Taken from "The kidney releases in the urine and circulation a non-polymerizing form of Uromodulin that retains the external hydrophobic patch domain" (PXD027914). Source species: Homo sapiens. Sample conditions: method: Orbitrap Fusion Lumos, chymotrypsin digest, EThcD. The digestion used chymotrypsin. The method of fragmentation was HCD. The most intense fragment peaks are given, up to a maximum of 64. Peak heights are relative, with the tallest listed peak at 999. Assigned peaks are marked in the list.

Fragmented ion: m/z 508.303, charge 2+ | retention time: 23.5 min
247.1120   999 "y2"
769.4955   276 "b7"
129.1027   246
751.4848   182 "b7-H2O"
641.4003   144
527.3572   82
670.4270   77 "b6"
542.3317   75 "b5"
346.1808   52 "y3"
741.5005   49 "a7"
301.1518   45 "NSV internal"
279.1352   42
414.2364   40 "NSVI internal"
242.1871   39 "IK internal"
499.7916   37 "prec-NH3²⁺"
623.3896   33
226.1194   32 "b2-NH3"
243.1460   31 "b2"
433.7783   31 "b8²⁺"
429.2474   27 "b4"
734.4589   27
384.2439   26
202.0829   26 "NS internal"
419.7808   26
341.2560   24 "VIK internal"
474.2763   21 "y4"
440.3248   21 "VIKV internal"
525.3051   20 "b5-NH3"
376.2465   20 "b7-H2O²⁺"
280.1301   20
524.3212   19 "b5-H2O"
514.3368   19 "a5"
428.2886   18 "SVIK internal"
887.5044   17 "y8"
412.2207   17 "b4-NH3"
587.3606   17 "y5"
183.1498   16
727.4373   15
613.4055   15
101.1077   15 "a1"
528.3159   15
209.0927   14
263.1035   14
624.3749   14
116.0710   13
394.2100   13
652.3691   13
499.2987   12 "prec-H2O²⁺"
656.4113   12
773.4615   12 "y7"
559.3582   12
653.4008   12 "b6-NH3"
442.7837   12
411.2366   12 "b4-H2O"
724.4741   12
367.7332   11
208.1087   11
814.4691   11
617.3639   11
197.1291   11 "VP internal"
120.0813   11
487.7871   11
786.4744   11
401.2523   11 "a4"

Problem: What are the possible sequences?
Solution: KNSVIKVPM
Estimated probability: 99%
Lower-ranked matches: -

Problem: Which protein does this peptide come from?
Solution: Plasma protease C1 inhibitor (SERPING1, P05155), residues 316 to 324.

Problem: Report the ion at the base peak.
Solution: The peak at m/z 247.1120 is the ion y2, which here means the last 2 residues (PM), charge 1+.

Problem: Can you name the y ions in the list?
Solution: y2, y3, y4, y5, y7 and y8.

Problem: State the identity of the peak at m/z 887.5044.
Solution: m/z 887.5044 corresponds to y8, i.e. the last 8 residues (NSVIKVPM), charge 1+.